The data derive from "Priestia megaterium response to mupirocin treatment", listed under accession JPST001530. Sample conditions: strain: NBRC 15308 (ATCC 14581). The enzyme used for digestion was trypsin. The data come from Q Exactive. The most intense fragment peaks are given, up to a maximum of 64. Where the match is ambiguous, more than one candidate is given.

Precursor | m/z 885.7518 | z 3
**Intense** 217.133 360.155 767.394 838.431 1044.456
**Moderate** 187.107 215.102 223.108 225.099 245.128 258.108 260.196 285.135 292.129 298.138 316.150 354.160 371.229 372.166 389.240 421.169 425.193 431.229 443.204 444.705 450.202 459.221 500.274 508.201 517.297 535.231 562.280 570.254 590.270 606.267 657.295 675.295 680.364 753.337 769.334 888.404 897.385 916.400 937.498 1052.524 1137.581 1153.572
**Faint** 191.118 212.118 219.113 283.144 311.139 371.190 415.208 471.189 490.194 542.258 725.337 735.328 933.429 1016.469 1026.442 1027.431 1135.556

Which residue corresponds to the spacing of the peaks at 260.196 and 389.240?
The gap comes to 129.044. The residue that fits is glutamate (E), residue mass 129.043.

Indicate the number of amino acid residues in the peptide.
Peptide length = 22 residues.

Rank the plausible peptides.
1) FASHFYYQPFDVTDVASYQELK | almost certain, 99%

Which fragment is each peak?
internal-PFD 360.16; b(8)+ 1044.46; y(7)+ 838.43; internal-PF-CO 217.13; y(6)+ 767.39; b(7)+ 916.40; b(6)+ 753.34; y(10)+ 1153.57; b(5)+ 590.27; y(8)+ 937.50; internal-YQ 292.13; y(5)+ 680.36; y(9)+ 1052.52; internal-PF 245.13; b(4)+ 443.20; y(2)+ 260.20; y(3)-H2O+ 371.23; internal-QE 258.11; internal-PFDV 459.22; a(5)+ 562.28; y(4)-NH3+ 500.27; internal-HF 285.14; internal-DV-CO 187.11; internal-DVT-H2O 298.14; a(7)+ 888.40; internal-DVT 316.15; internal-SH 225.10; internal-SYQE 508.20; internal-PFDVTD 675.30; internal-SHF 372.17; internal-DV 215.10; internal-YQE 421.17; y(4)+ 517.30; y(3)+ 389.24; b(4)-H2O+ 425.19; internal-SHFY 535.23; internal-FY-CO 283.14; b(8)-NH3+ 1027.43; internal-FY 311.14; b(6)-H2O+ 735.33; b(8)-H2O+ 1026.44; a(4)+ 415.21; internal-QEL 371.19; b(2)+ 219.11; a(6)+ 725.34; a(2)+ 191.12; y(10)-H2O+ 1135.56

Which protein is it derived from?
Glucose-6-phosphate 1-dehydrogenase (zwf_4, A0AAX6BSC0), residues 77 to 98; it is shared, with other genes numbering 1.

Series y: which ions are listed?
y2, y3, y4, y5, y6, y7, y8, y9 and y10.